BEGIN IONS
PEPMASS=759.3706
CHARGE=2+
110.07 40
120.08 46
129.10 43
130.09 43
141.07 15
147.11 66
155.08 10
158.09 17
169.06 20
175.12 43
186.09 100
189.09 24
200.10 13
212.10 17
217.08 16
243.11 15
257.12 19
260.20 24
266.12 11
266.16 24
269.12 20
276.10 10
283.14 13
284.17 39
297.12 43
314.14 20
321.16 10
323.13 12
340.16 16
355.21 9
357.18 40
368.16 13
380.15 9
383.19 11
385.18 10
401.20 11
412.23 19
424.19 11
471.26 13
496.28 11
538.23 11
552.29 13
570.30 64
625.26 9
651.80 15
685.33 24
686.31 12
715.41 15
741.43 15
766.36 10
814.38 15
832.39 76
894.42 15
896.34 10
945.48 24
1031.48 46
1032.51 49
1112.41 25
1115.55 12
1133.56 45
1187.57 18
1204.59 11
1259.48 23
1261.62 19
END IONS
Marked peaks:
- 147.11: y1
- 284.17: y2
- 355.21: y3
- 412.23: y4
- 570.30: y6
- 685.33: y7
- 832.39: y8
- 945.48: y9
- 1032.51: y10
- 1133.56: y11
- 1204.59: y12
- 1261.62: y13
- 186.09: b2
- 257.12: b3
- 314.14: b4
- 385.18: b5
- 129.10: y1-H2O
- 130.09: y1-NH3
- 266.16: y2-H2O
- 552.29: y6-H2O
- 814.38: y8-H2O
- 1115.55: y11-H2O
- 1187.57: y12-NH3
- 169.06: b2-NH3
- 297.12: b4-NH3
- 368.16: b5-NH3
- 158.09: a2
- 189.09: TS internal
- 200.10: AGA internal
- 243.11: NAG internal
- 266.12: GAH internal
- 110.07: immonium H
- 120.08: immonium F
What it could be:
1) ANAGATSIFDGTGAHK, probability 99%
Mods: none; Elemental formula: C64H100N20O23; Monoisotopic mass: 1516.7270 Da; Explained intensity: 66%; Bond coverage: 13 of 15; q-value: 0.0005; Residues the ladder does not order: A1-N2, G11-T12

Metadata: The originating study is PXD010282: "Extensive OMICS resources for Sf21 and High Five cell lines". Species listed for the study: Spodoptera frugiperda and Trichoplusia ni. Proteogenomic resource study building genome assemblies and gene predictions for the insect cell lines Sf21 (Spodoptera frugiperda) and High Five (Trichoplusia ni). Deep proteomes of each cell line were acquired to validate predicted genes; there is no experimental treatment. Conditions of this sample: strain: Sf21; material: cells; extract: tryptic peptides, high pH reversed-phase prefractionated; method: MaxQuant Andromeda peak list, HCD FTMS. Peptides were produced with trypsin as the protease. The peak lists were processed by MaxQuant, which moves fragments of known charge to their 1+ m/z.